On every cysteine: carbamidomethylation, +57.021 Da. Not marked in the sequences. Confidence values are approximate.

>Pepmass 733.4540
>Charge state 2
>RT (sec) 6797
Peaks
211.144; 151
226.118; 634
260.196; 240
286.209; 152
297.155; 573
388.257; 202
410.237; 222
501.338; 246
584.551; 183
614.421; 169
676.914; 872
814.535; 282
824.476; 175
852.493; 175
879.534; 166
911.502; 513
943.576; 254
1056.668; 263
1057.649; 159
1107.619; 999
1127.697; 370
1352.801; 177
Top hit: IPQALEK[Lactyl]ILQLK, probability 75%; alternatively none of these, probability 25%
Annotated peaks: 676.914: y11^2+ | 226.118: PQ internal | 297.155: PQA internal | 1127.697: y9 | 814.535: y6 | 1056.668: y8 | 943.576: y7 | 501.338: y4 | 260.196: y2 | 410.237: b4 | 388.257: y3 | 1352.801: y11 | 614.421: y5 | 211.144: b2

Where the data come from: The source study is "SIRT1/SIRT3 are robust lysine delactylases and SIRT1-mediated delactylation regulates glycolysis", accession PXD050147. Species: Homo sapiens. Conditions of this sample: strain: HepG2; material: cells; health: hepatoblastoma; genotype: SIRT1 knockout; extract: lysine lactylation peptide enrichment (pan anti-Kla). Digested with trypsin. MS instrument: Q Exactive HF | fragmentation: HCD.